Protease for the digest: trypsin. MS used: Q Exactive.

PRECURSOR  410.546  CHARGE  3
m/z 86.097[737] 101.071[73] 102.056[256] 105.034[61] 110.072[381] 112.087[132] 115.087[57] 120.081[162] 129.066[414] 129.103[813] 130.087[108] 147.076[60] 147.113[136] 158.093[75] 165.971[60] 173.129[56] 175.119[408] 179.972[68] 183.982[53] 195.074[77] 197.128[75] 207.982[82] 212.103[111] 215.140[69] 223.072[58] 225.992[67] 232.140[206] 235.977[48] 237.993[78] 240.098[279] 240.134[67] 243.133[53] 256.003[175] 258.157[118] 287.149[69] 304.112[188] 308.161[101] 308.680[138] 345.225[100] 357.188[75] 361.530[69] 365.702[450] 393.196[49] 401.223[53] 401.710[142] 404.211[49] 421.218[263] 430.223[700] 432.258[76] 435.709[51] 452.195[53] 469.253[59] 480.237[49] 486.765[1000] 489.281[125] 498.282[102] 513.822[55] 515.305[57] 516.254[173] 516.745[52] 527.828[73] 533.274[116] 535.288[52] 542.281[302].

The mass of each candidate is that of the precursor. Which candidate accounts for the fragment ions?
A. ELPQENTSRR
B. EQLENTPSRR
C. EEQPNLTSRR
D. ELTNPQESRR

EQLENTPSRR, labeled B.

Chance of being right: 99%
Fragment annotation:
- 175.119: y1
- 515.305: y4
- 258.157: y4^2
- 308.680: y5^2
- 365.702: y6^2
- 430.223: y7^2
- 287.149: y7^3
- 486.765: y8^2
- 158.093: y1-NH3
- 401.223: y3-NH3
- 498.282: y4-NH3
- 357.188: y6-NH3^2
- 421.218: y7-H2O^2
- 542.281: y9-NH3^2
- 240.098: b2-H2O
- 102.056: a1
- 215.140: int(LE-CO)
- 243.133: int(LE)
- 86.097: imm L/I
- 101.071: imm Q
- 112.087: imm R-NH3